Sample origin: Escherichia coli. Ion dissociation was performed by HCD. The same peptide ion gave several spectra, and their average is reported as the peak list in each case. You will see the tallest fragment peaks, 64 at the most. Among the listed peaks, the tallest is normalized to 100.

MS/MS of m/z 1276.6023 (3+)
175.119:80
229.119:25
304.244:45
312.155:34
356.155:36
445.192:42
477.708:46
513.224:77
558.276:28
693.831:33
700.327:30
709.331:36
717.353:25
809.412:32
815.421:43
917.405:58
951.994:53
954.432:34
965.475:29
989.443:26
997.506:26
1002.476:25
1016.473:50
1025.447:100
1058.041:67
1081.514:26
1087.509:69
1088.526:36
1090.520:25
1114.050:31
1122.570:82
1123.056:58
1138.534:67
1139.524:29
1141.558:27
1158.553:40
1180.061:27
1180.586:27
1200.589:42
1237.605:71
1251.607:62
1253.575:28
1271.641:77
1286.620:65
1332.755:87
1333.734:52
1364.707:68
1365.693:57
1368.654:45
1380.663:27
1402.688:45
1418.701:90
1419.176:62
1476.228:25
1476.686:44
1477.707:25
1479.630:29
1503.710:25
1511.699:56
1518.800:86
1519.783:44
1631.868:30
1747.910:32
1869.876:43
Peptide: MLVSQDKTTTDPM(ox)AVVDWIN(deam)M(ox)FALAVNEENAAGGR
Est. probability: 25%
Lower-ranked matches: M(ox)LVSQDKTTTDPM(ox)AVVDWIN(deam)MFALAVNEENAAGGR (15%); M(ox)LVSQDKTTTDPMAVVDWIN(deam)M(ox)FALAVNEENAAGGR (15%)
Interpreted peaks for the first candidate: 175.119 (y1), 917.405 (y9), 1016.473 (y10), 1087.509 (y11), 1088.526 (b10-NH3), 1138.534 (y21-NH3^2), 1200.589 (y12), 1271.641 (y13), 1418.701 (y14)